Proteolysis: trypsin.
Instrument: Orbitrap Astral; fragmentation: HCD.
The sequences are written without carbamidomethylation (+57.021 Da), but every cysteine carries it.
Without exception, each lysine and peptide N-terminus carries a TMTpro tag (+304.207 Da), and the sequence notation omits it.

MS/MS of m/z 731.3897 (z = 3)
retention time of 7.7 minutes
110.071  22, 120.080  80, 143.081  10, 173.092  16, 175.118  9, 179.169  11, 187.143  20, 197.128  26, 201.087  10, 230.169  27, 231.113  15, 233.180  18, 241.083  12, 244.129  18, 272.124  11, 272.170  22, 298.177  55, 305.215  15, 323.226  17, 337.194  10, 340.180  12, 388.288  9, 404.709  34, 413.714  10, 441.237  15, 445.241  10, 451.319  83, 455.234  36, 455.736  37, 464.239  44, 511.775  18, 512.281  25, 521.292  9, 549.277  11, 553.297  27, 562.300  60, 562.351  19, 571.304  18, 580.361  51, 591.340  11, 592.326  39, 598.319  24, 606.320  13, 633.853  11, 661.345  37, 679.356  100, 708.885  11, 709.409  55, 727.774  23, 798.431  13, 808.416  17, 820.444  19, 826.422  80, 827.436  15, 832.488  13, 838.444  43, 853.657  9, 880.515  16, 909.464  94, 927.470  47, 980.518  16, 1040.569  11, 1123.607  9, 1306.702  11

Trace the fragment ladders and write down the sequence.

The 3+ precursor at m/z 731.3897 corresponds to a neutral mass of 2191.147 Da.

y ions in order from the C-terminus, measured from water plus a proton (19.018):
y1 451.319: +432.301 = K(+304.21)
y2 580.361: +129.042 = E
y3 709.409: +129.048 = E
y4 838.444: +129.035 = E
y6 980.518: +142.074 = a mass that would fit A + A
Delta mass, final y ion to intact peptide (MH+): 1211.64 = residues left unassigned

b ladder, starting at 1.007 for a proton, read from the N-terminus:
b2 521.292: +520.285 = a gap that may be D + T, or E + S, after taking off the terminal +304.21 (this step gives no order)
b3 592.326: +71.034 = A
b4 679.356: +87.030 = S
b5 826.422: +147.066 = F
b6 927.470: +101.048 = T

From b 927.470, y 980.518 and the neutral mass: 285.17 = residues left unassigned

Partial sequence: [520.285]ASFT[285.17][142.074]EEEK.

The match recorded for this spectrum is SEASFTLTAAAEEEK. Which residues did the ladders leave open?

(+304.21)-SE weighs 520.282, for the gap of 520.285.
LTA weighs 285.169, for the gap of 285.17.
AA weighs 142.074, for the gap of 142.074.
The peptide's calculated mass is 2191.151 Da.

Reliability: 99%
Ions assigned:
ion	m/z
immonium F	120.08
internal AA	143.08
internal TA	173.09
internal EA	201.09
internal TAA	244.13
internal AAE	272.12
tag ion	305.22
y_1	451.32
b_2	521.29
y_2-H2O	562.35
y_2	580.36
b_3	592.33
b_4-H2O	661.35
b_4	679.36
y_3	709.41
a_5	798.43
b_5-H2O	808.42
b_5	826.42
y_13-H2O++	827.44
y_4	838.44
b_6-H2O	909.46
b_6	927.47
y_6	980.52